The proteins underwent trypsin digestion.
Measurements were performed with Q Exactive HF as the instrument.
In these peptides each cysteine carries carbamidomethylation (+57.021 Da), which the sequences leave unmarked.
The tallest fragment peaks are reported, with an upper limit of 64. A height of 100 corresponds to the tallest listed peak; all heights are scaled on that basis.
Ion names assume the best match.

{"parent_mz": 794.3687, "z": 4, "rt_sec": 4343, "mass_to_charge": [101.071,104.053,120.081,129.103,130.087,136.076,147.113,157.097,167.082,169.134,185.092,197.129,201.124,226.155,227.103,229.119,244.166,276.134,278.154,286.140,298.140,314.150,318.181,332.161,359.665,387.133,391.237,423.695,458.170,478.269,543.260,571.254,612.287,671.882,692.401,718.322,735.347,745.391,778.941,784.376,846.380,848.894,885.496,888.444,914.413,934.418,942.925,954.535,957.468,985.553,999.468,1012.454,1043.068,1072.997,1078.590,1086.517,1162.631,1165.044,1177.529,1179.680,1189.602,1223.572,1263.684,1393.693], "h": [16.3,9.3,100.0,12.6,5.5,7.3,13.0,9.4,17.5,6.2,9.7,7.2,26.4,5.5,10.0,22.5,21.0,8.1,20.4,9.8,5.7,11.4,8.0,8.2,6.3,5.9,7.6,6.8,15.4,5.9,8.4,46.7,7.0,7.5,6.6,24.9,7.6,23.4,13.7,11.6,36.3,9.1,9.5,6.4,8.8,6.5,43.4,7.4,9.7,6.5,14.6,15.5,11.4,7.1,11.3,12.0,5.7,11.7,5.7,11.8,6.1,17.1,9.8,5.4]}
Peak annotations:
mz,ion
120.081,immonium F
942.925,y17++
201.124,int. SI
278.154,y2+
167.082,int. PS-H2O
1223.572,y10+
101.071,immonium Q
458.170,b4+
999.468,y18++
147.113,y1+
129.103,y1-H2O+
1086.517,y9+
1165.044,y21++
784.376,y14++
227.103,int. PE
185.092,int. PS
957.468,y8+
157.097,int. PS-CO
104.053,immonium M
848.894,y15++
914.413,y16++
332.161,int. AM(ox)L
318.181,int. FLG
391.237,y3+
136.076,immonium Y
1072.997,y19++
612.287,y10++
934.418,y17-NH3++
387.133,b3+
478.269,y4+
298.140,int. PEA
130.087,y1-NH3+
1393.693,y12+
Peptide candidates:
1. CPEAM(ox)LQPSFLGMESSGLHETTYNSIMK (highly likely)
Mass error: +8.8 ppm; Intensity explained: 55%; Measured neutral mass: 3173.446 Da; Order taken from the database: C1-E3, M5-Q7, P8-S9, G17-L18, T21-N24